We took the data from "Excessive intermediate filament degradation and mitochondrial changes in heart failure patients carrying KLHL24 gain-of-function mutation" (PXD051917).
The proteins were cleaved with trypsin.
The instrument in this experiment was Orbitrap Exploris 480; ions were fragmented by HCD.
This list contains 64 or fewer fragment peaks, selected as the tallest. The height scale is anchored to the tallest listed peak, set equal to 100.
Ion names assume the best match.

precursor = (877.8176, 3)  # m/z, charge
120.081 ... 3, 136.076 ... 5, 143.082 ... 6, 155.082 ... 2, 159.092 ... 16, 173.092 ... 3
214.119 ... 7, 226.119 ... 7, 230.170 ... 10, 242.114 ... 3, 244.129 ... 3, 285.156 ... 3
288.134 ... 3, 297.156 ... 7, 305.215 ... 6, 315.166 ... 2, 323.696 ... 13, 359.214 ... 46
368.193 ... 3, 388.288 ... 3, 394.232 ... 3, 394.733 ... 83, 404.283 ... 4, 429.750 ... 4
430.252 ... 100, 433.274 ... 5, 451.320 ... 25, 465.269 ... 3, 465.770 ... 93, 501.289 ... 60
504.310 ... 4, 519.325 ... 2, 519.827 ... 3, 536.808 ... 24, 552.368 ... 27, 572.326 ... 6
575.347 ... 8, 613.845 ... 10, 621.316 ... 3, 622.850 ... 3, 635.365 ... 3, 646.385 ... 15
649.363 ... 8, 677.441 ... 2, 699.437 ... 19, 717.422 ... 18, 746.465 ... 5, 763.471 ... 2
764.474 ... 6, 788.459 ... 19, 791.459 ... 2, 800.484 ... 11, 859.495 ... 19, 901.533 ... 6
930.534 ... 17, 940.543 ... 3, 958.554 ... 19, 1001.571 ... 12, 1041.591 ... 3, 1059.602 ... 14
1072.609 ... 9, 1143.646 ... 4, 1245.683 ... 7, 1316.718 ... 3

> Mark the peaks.
* 451.320 = y1 +K(+304.21)
* 552.368 = y2 +T
* 699.437 = y3 +F
* 800.484 = y4 +T
* 901.533 = y5 +T
* 958.554 = y6 +G
* 1059.602 = y7 +T
* 1245.683 = y8 +W
* 1316.718 = y9 +A
* 433.274 = b1 +(+304.21)-Q
* 504.310 = b2 +A
* 575.347 = b3 +A
* 646.385 = b4 +A
* 717.422 = b5 +A
* 788.459 = b6 +A
* 859.495 = b7 +A
* 930.534 = b8 +A
* 1001.571 = b9 +A
* 1072.609 = b10 +A
* 1143.646 = b11 +A
* 940.543 = y6-H2O
* 1041.591 = y7-H2O
* 214.119 = internal AAA
* 226.119 = internal AAT-H2O
* 244.129 = internal AAT
* 285.156 = internal AAAA
* 315.166 = internal AAAT
* 120.081 = immonium F
* 159.092 = immonium W
* 305.215 = whole tag

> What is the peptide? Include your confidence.
(+304.21)-QAAAAAAAAAATAAWTGTTFTK(+304.21)
Confidence: 0.99
Alternative assignments: none

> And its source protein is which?
Zinc finger RNA-binding protein (ZFR, Q96KR1), residues 289 to 310.

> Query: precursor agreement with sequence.
theoretical_mz=877.8177; error=-0.1 ppm.